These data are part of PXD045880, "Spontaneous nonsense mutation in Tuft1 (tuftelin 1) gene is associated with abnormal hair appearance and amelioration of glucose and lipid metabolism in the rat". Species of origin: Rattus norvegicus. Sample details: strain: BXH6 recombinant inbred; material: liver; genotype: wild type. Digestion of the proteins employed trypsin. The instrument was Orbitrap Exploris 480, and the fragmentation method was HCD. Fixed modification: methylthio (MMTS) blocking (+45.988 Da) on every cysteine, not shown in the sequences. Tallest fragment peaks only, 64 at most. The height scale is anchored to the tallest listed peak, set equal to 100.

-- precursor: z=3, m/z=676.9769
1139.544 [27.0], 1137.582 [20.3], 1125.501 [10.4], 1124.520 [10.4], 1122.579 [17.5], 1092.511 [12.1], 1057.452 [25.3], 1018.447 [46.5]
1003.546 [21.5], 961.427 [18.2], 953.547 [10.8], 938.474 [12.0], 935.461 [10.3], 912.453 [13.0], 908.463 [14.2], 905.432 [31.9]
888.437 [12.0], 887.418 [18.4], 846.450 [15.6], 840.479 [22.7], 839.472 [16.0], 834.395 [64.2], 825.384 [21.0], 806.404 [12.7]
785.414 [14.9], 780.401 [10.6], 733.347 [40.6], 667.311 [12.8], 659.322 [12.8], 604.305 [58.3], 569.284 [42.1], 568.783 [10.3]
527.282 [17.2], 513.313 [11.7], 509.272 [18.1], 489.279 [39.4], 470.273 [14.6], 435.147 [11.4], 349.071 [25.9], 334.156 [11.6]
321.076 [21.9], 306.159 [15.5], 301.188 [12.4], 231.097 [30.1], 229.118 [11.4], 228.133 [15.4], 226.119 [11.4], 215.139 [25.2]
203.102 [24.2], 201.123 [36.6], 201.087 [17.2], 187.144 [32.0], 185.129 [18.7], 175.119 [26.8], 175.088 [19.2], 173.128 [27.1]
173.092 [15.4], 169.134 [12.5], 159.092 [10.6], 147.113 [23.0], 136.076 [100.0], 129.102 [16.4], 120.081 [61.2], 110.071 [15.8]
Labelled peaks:
m/z 175.119: y1 +R
m/z 489.279: y5
m/z 604.305: y6 +D
m/z 733.347: y7 +E
m/z 834.395: y8 +T
m/z 905.432: y9 +A
m/z 201.087: b2 +EA
m/z 527.282: b5 +LNV
m/z 961.427: b9
m/z 887.418: y9-H2O
m/z 509.272: b5-H2O
m/z 173.092: a2
m/z 120.081: imm(F)
m/z 136.076: imm(Y)
Match: EALNVFGDDYATEDGTGVR
Confidence: 0.99
Theoretical neutral mass: 2027.9072 Da
Intensity explained: 37%
Backbone bonds with an ion: 9 of 18
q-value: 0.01
Protein's organism: Rattus norvegicus